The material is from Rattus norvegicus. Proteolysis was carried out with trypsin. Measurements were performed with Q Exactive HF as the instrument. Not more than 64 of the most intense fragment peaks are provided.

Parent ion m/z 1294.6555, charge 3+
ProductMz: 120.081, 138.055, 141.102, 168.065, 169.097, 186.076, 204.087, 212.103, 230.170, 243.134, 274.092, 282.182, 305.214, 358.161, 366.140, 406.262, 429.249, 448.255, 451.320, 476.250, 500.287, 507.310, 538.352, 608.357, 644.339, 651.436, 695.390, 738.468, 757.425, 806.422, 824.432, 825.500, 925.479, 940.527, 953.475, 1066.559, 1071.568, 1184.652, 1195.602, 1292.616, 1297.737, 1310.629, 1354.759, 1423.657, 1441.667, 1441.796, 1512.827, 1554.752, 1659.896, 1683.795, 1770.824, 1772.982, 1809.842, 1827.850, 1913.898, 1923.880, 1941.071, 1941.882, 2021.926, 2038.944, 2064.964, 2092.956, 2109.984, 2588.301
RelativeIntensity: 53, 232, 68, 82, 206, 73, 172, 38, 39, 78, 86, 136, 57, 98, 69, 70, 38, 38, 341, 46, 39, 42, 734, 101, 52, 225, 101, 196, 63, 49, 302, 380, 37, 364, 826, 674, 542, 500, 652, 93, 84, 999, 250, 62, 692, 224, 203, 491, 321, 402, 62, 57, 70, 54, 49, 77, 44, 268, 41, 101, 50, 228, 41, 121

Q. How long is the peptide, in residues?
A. 31 residues long.

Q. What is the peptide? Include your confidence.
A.
  [+304.2071]-TTTSEELEDMLESGNPAIFASGIIMDSSISK[+304.2071], very strong

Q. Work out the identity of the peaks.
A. 120.08 imm F; 141.10 internal-PA-CO; 169.10 internal-PA; 212.10 internal-NP; 243.13 internal-EL; 282.18 internal-PAI; 305.21 intact tag; 358.16 internal-LED; 406.26 b1; 429.25 internal-PAIF; 451.32 y1; 500.29 internal-PAIFA; 507.31 b2; 538.35 y2; 608.36 b3; 651.44 y3; 695.39 b4; 738.47 y4; 806.42 b5-H2O; 824.43 b5; 825.50 y5; 925.48 a6; 940.53 y6; 953.48 b6; 1066.56 b7; 1071.57 y7; 1184.65 y8; 1195.60 b8; 1292.62 b9-H2O; 1297.74 y9; 1310.63 b9; 1354.76 y10; 1423.66 b10-H2O; 1441.67 b10; 1441.80 y11; 1512.83 y12; 1554.75 b11; 1659.90 y13; 1683.80 b12; 1770.82 b13; 1772.98 y14; 1809.84 b14-H2O; 1827.85 b14; 1913.90 a15; 1923.88 b15-H2O; 1941.07 y16; 1941.88 b15; 2021.93 b16-NH3; 2038.94 b16; 2092.96 b17-NH3; 2109.98 b17

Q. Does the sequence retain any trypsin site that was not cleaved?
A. Missed sites: 0.

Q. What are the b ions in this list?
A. b1, b2, b3, b4, b5, b6, b7, b8, b9, b10, b11, b12, b13, b14, b15, b16 and b17.